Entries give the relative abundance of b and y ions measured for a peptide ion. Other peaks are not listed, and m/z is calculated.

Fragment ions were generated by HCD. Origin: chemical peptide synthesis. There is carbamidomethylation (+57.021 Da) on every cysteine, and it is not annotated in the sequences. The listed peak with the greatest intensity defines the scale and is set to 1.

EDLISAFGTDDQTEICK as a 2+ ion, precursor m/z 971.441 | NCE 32
```text
147.113 [0.065] y(1)
245.077 [1.000] b(2)
307.143 [0.430] y(2)
358.161 [0.857] b(3)
420.228 [0.227] y(3)
471.245 [0.068] b(4)
549.270 [0.181] y(4)
558.277 [0.038] b(5)
629.314 [0.048] b(6)
650.318 [0.242] y(5)
657.288 [0.042] y(11)^2
776.383 [0.020] b(7)
778.376 [0.176] y(6)
893.403 [0.196] y(7)
1008.430 [0.175] y(8)
1109.478 [0.205] y(9)
1166.499 [0.776] y(10)
1313.568 [0.642] y(11)
1384.605 [0.298] y(12)
1471.637 [0.723] y(13)
1584.721 [0.071] y(14)
```

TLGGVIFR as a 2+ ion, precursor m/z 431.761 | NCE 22
```text
175.119 [0.007] y(1)
215.139 [0.223] b(2)
267.674 [0.001] y(4)^2
272.160 [0.018] b(3)
322.187 [0.013] y(2)
324.695 [0.001] y(6)^2
329.182 [0.007] b(4)
381.237 [0.030] y(7)^2
428.250 [0.010] b(5)
435.271 [0.056] y(3)
534.340 [0.017] y(4)
541.334 [0.002] b(6)
591.361 [0.050] y(5)
648.383 [1.000] y(6)
761.467 [0.021] y(7)
```

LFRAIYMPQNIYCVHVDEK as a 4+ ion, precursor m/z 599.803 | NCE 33
```text
147.113 [0.185] y(1)
261.160 [0.031] b(2)
276.155 [0.273] y(2)
391.182 [0.159] y(3)
417.261 [0.057] b(3)
443.708 [0.020] y(7)^2
448.247 [0.053] b(7)^2
490.251 [0.150] y(4)
501.242 [0.305] y(12)^3
525.240 [0.114] y(8)^2
581.782 [0.076] y(9)^2
601.382 [0.296] b(5)
627.310 [0.311] y(5)
638.803 [0.086] y(10)^2
702.832 [0.023] y(11)^2
726.378 [0.127] y(6)
751.359 [0.318] y(12)^2
764.445 [1.000] b(6)
886.409 [0.223] y(7)
895.486 [0.704] b(7)
992.539 [0.071] b(8)
1049.472 [0.380] y(8)
1162.556 [0.063] y(9)
1234.640 [0.020] b(10)
1276.599 [0.112] y(10)
```

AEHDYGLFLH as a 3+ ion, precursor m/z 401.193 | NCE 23
```text
156.077 [0.681] y(1)
169.577 [0.002] b(3)^2
201.087 [0.010] b(2)
208.618 [0.182] y(3)^2
227.090 [0.039] b(4)^2
265.160 [0.154] y(4)^2
269.161 [0.251] y(2)
293.671 [0.019] y(5)^2
308.622 [0.017] b(5)^2
337.132 [0.056] b(6)^2
338.146 [0.034] b(3)
375.203 [0.014] y(6)^2
393.674 [0.025] b(7)^2
416.229 [1.000] y(3)
453.173 [0.174] b(4)
467.209 [0.002] b(8)^2
501.246 [0.053] y(8)^2
529.313 [0.169] y(4)
565.767 [0.077] y(9)^2
586.335 [0.133] y(5)
616.236 [0.053] b(5)
673.258 [0.593] b(6)
749.398 [0.011] y(6)
786.342 [0.073] b(7)
864.425 [0.009] y(7)
933.410 [0.008] b(8)
```